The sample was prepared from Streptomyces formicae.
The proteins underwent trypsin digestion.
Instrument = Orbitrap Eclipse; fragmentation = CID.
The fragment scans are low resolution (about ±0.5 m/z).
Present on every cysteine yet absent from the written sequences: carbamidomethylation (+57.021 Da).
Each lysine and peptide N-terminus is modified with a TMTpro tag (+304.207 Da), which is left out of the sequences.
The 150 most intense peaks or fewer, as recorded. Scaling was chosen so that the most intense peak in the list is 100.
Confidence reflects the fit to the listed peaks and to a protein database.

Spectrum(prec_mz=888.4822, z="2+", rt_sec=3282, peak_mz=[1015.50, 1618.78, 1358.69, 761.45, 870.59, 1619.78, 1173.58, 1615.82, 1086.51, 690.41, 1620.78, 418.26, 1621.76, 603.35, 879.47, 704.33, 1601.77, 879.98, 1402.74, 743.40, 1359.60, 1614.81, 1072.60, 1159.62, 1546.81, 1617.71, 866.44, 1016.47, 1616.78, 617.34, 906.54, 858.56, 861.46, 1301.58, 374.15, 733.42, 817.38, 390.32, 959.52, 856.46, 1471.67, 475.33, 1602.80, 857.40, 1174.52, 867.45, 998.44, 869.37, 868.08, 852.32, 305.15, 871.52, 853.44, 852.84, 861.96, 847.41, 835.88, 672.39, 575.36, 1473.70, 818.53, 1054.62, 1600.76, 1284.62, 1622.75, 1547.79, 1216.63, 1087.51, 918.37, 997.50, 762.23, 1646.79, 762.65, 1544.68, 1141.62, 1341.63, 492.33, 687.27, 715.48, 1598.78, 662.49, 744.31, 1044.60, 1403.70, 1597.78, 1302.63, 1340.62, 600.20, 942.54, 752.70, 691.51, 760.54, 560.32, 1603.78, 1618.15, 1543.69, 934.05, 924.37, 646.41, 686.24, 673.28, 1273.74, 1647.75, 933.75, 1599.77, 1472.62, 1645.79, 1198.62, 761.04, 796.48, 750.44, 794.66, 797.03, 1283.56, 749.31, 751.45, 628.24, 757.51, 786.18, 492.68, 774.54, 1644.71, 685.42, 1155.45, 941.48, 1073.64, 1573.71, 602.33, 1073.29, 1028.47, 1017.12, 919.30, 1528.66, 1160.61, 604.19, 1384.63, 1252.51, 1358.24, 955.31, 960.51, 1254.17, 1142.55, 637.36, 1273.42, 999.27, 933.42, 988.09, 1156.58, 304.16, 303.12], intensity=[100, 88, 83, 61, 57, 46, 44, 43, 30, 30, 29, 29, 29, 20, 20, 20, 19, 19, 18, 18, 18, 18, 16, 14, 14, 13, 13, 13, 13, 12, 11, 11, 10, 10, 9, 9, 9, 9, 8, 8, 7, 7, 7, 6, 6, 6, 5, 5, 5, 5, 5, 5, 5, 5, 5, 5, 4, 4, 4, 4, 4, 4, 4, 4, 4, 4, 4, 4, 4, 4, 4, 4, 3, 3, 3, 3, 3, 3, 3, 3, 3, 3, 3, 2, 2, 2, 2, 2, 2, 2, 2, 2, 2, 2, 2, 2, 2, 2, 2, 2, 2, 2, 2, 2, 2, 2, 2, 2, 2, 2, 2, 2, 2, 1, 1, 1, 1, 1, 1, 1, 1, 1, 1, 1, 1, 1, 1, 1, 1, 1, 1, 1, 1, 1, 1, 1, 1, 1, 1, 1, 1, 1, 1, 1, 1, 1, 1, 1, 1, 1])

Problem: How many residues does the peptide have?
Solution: Number of residues: 15.

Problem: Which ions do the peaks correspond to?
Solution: 374.15 y3 +AQR, 617.34 y6 +GGE, 704.33 y7 +S, 817.38 y8 +L, 918.37 y9 +T, 1015.50 y10 +P, 1086.51 y11 +A, 1173.58 y12 +S, 1301.58 y13 +Q, 1358.69 y14 +G, 418.26 b1 +L, 475.33 b2 +G, 603.35 b3 +Q, 690.41 b4 +S, 761.45 b5 +A, 858.56 b6 +P, 959.52 b7 +T, 1072.60 b8 +L, 1159.62 b9 +S, 1216.63 b10 +G, 1402.74 b12 +GE, 1473.70 b13 +A, 1601.77 b14 +Q, 600.20 y6-NH3, 687.27 y7-NH3, 997.50 y10-H2O, 998.44 y10-NH3, 1284.62 y13-NH3, 1340.62 y14-H2O, 1341.63 y14-NH3, 672.39 b4-H2O, 743.40 b5-H2O, 942.54 b7-NH3, 1054.62 b8-H2O, 1141.62 b9-H2O, 390.32 a1, 575.36 a3, 662.49 a4, 733.42 a5, 1044.60 a8, 879.47 precursor-H2O++, 604.19 b3 isotope, 691.51 b4 isotope, 818.53 y8 isotope, 919.30 y9 isotope, 960.51 b7 isotope, 999.27 y10-NH3 isotope, 1016.47 y10 isotope, 1087.51 y11 isotope, 1160.61 b9 isotope, 1174.52 y12 isotope, 1302.63 y13 isotope, 1359.60 y14 isotope, 1403.70 b12 isotope, 1602.80 b14 isotope

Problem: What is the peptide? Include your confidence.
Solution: LGQSAPTLSGGEAQR [confident]

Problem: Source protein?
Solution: UvrABC system protein A (uvrA, A0A291Q5X3), residues 827 to 841.

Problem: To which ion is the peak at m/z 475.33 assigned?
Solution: Ion b2 is the peak at m/z 475.33: the first 2 residues (LG), charge 1+.

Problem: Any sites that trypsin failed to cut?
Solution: No.

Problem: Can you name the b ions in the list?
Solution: b1, b2, b3, b4, b5, b6, b7, b8, b9, b10, b12, b13 and b14.